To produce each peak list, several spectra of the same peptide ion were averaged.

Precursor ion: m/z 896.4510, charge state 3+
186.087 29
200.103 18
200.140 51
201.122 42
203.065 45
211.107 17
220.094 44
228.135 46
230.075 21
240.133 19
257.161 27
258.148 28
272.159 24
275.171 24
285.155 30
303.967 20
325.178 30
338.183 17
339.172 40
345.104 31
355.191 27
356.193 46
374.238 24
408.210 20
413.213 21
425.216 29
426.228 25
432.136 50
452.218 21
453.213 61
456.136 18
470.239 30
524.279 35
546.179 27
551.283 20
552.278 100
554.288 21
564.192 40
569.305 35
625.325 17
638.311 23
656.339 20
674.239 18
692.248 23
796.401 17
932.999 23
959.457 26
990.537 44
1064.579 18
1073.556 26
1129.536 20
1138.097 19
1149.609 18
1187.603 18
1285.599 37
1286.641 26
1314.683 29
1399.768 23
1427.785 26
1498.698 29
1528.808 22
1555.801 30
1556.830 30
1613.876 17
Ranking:
- QVQNVSYGTIVNVRPVQIQGGDDSN: fairly high, 90%
Modifications: none
Molecular formula: C113H183N35O41
Bond coverage: 9 of 24
Taxon: Escherichia coli
Order not shown by the fragments: Q1-V2, Y7-V13, R14-I18, G20-D23, S24-N25
Assigned peaks: [(186.09, "internal QG"), (200.14, "a(2)"), (203.07, "y(2)-NH3"), (211.11, "b(2)-NH3"), (220.09, "y(2)"), (228.14, "b(2)"), (230.08, "internal GGD"), (272.16, "internal GTI"), (338.18, "b(3)-H2O"), (339.17, "b(3)-NH3"), (345.10, "internal GGDD"), (356.19, "b(3)"), (432.14, "y(4)-H2O"), (453.21, "b(4)-NH3"), (470.24, "b(4)"), (546.18, "y(6)-H2O"), (552.28, "b(5)-NH3"), (564.19, "y(6)"), (569.31, "b(5)"), (656.34, "b(6)"), (674.24, "y(7)-H2O"), (692.25, "y(7)"), (933.00, "b(17)-H2O++"), (959.46, "b(9)-H2O"), (1285.60, "y(12)"), (1286.64, "b(12)-NH3")]

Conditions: Species: Escherichia coli. Fragmentation type: HCD.